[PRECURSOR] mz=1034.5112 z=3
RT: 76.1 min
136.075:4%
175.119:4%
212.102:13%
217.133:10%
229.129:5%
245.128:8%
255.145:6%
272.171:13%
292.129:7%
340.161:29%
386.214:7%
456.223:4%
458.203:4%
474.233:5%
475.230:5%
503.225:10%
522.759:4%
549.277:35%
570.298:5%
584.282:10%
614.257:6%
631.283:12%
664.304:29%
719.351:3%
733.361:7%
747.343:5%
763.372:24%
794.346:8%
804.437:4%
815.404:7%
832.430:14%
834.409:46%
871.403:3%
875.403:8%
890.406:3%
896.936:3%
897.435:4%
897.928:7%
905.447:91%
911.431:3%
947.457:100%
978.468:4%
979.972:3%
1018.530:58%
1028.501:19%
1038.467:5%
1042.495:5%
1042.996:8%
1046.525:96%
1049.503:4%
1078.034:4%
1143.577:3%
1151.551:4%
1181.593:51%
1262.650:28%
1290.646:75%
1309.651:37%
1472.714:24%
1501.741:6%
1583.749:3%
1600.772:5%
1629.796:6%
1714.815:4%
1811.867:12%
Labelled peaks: 175.119 y1, 272.171 y2, 386.214 y3, 549.277 y4, 664.304 y5, 763.372 y6, 834.409 y7, 905.447 y8, 1018.530 y9, 1181.593 y10, 1309.651 y11, 1472.714 y12, 1600.772 y13, 1714.815 y14, 1811.867 y15, 979.972 y16++, 1028.501 y17++, 1078.034 y18++, 570.298 b5, 733.361 b6, 832.430 b7, 947.457 b8, 474.233 b8++, 1046.525 b9, 1143.577 b10, 1290.646 b11, 1501.741 b13, 1629.796 b14, 815.404 b14++, 896.936 b15++, 1042.495 b17++, 255.145 y2-NH3, 1583.749 y13-NH3, 897.435 y15-H2O++, 897.928 y15-NH3++, 804.437 a7, 1262.650 a11, 212.102 int. PN, 217.133 int. PF-CO, 245.128 int. PF, 292.129 int. QY, 340.161 int. PNQ, 456.223 int. PFPN, 503.225 int. PNQY, 584.282 int. PFPNQ, 631.283 int. PNQYQ, 747.343 int. PFPNQY, 794.346 int. PNQYQY, 136.075 Imm-Y, 1042.996 b17++ isotope
Best candidate: LNRGEYVDVPFPNQYQYIAAVDYNPR [almost certain]
Calculated monoisotopic mass: 3100.5043 Da
Precursor mass error: +2.4 ppm
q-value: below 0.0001
Measured neutral mass: 3100.512 Da
Order taken from the database: L1-E5

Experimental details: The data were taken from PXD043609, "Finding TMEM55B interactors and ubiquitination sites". Sample source (organism): Homo sapiens. Sample conditions: strain: U2OS; material: cells; genotype: overexpression of TMEM55B-GFP; extract: GFP immunoprecipitation, gel bands. Digested with trypsin. The measurements used Orbitrap Fusion Lumos as the mass spectrometer and HCD for fragmentation.